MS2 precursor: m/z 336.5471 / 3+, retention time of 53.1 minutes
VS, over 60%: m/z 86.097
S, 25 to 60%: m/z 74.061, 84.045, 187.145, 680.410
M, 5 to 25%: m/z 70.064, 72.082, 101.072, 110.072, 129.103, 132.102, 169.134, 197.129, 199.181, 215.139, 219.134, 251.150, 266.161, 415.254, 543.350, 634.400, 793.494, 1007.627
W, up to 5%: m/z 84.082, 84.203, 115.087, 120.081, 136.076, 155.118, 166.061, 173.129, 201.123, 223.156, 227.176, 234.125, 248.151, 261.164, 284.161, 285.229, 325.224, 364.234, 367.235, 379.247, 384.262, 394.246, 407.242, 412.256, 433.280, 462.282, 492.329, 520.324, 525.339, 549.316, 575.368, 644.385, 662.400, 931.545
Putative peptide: TLIHKPVSL - almost certain, 99%
Molecular formula: C47H82N12O12
Theoretical neutral mass: 1006.6175 Da
Mass error: +1.9 ppm
Intensity explained: 80%
Backbone bonds with an ion: 6 of 8
Protein's organism: Homo sapiens
Observed mass: 1006.619 Da
Assigned peaks:
132.102  y1
219.134  y2
415.254  y4
543.350  y5
680.410  y6
793.494  y7
215.139  b2
201.123  y2-H2O
525.339  y5-H2O
662.400  y6-H2O
197.129  b2-H2O
575.368  b5-H2O
74.061  a1
187.145  a2
1007.627  precursor
199.181  internal LI-CO
223.156  internal IH-CO
227.176  internal LI
251.150  internal IH
266.161  internal HK
284.161  internal PVS
325.224  internal KPV
364.234  internal LIH
379.247  internal IHK
412.256  internal KPVS
462.282  internal HKPV
492.329  internal LIHK
70.064  imm. P
72.082  imm. V
84.082  imm. K-NH3
86.097  imm. L/I
110.072  imm. H

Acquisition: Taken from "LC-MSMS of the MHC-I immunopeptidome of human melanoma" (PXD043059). Species sampled: Homo sapiens. Recorded for this sample: extract: MHC class I immunoprecipitated peptides. The analysis was done without digesting the sample with a protease. The measurements were made on orbitrap.